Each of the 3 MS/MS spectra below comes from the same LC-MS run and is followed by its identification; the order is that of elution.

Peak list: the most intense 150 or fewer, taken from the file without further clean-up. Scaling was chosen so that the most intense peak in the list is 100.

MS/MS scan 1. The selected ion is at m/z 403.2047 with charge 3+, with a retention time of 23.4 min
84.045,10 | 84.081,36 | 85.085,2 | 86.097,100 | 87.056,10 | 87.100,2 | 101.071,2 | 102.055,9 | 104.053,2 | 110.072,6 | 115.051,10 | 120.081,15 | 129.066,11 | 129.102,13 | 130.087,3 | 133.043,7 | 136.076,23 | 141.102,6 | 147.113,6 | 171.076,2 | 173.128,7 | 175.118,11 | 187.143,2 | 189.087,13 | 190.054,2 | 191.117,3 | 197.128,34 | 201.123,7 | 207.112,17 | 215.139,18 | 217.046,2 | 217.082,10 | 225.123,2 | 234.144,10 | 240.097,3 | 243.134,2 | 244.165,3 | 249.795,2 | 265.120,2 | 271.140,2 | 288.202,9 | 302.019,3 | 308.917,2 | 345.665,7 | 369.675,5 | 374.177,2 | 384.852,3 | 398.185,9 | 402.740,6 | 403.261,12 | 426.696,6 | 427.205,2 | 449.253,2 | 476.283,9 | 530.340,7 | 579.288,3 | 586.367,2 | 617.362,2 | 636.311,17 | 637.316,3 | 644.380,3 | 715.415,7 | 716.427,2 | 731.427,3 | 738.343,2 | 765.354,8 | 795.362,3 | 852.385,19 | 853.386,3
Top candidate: EIISEC[+57.0215]K[+114.0429]SK
Match confidence: confident
Not ruled out: none
Molecular formula: C49H86N14O19S | Precursor mass error: +0.7 ppm
Annotation: imm(L/I) at 86.097, imm(K-NH3) at 84.081, y6 at 852.385, a2 at 215.139, y4 at 636.311, y1-H2O at 129.102, imm(E-H2O) at 84.045, y2 at 234.144, a1 at 102.055, y3 at 476.283, y5 at 765.354, imm(C(cam)) at 133.043, y1 at 147.113, y6 2+ at 426.696, y6 M+1 at 853.386, y4 M+1 at 637.316, y1-NH3 at 130.087, imm(L/I) M+1 at 87.100, b2-H2O at 225.123, y5-H2O 2+ at 374.177, b2 at 243.134, imm(K-NH3) M+1 at 85.085

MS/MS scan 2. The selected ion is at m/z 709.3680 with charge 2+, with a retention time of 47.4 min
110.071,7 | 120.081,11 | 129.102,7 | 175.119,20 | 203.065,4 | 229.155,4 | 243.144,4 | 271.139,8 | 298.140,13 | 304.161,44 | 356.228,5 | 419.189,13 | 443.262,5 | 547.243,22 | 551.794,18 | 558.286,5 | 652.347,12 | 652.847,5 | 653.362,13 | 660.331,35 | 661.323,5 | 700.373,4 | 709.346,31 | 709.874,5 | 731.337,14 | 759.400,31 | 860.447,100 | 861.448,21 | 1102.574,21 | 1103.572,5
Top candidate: DSLK[+114.0429]TVLQDER
Match confidence: confident
Not ruled out: none
Molecular formula: C58H100N18O23 | Precursor mass error: +0.4 ppm
Annotation: y7 at 860.447, y2 at 304.161, y5 at 660.331, y6 at 759.400, y4 at 547.243, y7 M+1 at 861.448, y8 at 1102.574, y1 at 175.119, y8 2+ at 551.794, b3-H2O at 298.140, y3 at 419.189, internal SLK[+114.0429] at 443.262, y8 M+1 at 1103.572, internal LK[+114.0429] at 356.228, b4 at 558.286, b2 at 203.065

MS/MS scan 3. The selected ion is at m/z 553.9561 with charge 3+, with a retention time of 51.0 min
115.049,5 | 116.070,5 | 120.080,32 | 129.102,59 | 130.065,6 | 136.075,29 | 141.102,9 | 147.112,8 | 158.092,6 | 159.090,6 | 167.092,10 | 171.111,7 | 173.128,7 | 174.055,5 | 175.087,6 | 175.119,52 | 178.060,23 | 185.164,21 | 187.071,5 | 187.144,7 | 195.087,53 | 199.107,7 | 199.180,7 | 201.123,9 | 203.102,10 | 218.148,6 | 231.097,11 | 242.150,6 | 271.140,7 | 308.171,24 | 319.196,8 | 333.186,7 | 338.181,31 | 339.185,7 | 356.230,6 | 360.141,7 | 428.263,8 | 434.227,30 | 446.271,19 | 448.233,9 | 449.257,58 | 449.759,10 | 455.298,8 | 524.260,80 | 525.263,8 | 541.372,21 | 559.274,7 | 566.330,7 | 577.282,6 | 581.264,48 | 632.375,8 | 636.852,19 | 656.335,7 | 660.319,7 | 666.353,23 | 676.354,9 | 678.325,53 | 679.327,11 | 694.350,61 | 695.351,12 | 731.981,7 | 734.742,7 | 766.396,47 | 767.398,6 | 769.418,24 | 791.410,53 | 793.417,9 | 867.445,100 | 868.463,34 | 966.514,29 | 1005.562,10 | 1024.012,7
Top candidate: GHLSEGLVTK[+114.0429]WYR
Match confidence: confident
Not ruled out: none
Molecular formula: C75H114N22O21 | Precursor mass error: -3.9 ppm
Annotation: y5 at 867.445, y3 at 524.260, b7 at 694.350, b2 at 195.087, y1 at 175.119, b6 at 581.264, y4 at 766.396, y2 at 338.181, y5 2+ at 434.227, y6 at 966.514, imm(Y) at 136.075, b3 at 308.171, a7 at 666.353, b7 M+1 at 695.351, a2 at 167.092, internal LS at 201.123, b8 at 793.417, y3 M+1 at 525.263, internal GL at 171.111, internal LS-CO at 173.128, y2 M+1 at 339.185, y4 M+1 at 767.398, imm(W) at 159.090, y1-NH3 at 158.092, internal EG at 187.071

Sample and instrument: The biological source of the sample is Mus musculus. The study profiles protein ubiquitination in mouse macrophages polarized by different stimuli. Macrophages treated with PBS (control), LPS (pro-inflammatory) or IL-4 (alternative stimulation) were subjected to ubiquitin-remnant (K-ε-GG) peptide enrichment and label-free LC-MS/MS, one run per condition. Sample details: material: macrophages; treatment: vehicle (PBS); extract: K-ε-GG ubiquitin remnant peptide enrichment. The sample was digested using trypsin. Run on Q Exactive, fragmented with HCD.